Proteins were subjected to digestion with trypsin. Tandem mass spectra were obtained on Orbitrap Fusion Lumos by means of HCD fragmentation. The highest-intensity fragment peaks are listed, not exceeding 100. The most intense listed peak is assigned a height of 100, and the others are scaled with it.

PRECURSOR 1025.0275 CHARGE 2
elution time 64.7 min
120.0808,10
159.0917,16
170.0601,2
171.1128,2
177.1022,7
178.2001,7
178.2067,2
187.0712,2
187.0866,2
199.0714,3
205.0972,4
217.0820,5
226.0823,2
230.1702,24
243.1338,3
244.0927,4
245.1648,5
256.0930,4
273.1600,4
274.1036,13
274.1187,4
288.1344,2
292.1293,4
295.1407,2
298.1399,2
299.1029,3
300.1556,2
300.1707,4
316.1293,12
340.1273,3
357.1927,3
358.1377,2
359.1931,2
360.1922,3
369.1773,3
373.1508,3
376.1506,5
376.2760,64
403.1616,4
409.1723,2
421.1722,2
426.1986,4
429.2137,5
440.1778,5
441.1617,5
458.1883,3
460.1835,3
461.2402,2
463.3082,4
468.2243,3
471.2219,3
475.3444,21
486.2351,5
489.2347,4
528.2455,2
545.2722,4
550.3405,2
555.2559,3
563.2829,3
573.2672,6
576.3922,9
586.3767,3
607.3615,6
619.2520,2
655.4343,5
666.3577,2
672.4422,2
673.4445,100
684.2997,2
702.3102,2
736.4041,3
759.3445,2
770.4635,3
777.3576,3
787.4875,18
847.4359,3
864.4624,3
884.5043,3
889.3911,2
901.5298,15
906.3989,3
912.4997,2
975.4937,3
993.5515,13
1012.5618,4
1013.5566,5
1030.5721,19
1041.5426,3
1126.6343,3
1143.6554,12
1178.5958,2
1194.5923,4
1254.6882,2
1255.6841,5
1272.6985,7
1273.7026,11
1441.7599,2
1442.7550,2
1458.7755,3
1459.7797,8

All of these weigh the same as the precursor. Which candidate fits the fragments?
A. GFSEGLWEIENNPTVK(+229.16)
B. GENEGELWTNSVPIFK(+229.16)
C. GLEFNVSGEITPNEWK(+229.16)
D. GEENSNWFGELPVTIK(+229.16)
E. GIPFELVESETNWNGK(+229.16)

Option A: GFSEGLWEIENNPTVK(+229.16). Counting the matched b and y ions gives 15 for A, 2 for B, 3 for C, 2 for D and 2 for E.

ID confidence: confident, 99%
Marked peaks: immonium F 120.08, immonium W 159.09, int(GL) 171.11, a2 177.10, int(EG) 187.07, b2-H2O 187.09, int(SE-H2O) 199.07, b2 205.10, int(SE) 217.08, int(EN-H2O) 226.08, whole tag 230.17, int(EI) 243.13, int(EN) 244.09, int(SEG-H2O) 256.09, int(SEG) 274.10, b3-H2O 274.12, int(WE-CO) 288.13, b3 292.13, int(EGL) 300.16, int(LW) 300.17, int(WE) 316.13, int(ENN-H2O) 340.13, int(GLW) 357.19, int(ENN) 358.14, y1 376.28, b4-H2O 403.16, b4 421.17, int(LWE) 429.21, b5-H2O 460.18, int(IENN) 471.22, y2 475.34, int(EGLW) 486.24, b6-H2O 573.27, y3 576.39, y4-H2O 655.43, y4 673.44, b7-H2O 759.34, y5-NH3 770.46, b7 777.36, y5 787.49, y6-NH3 884.50, y6 901.53, b8 906.40, y7-H2O 1012.56, y7-H2O M+1 1013.56, y7 1030.57, y8-NH3 1126.63, y8 1143.66, y9-H2O 1254.69, y9-NH3 1255.68, y9 1272.70, y9 M+1 1273.70, y10-NH3 1441.76, y10-NH3 M+1 1442.76, y10 1458.78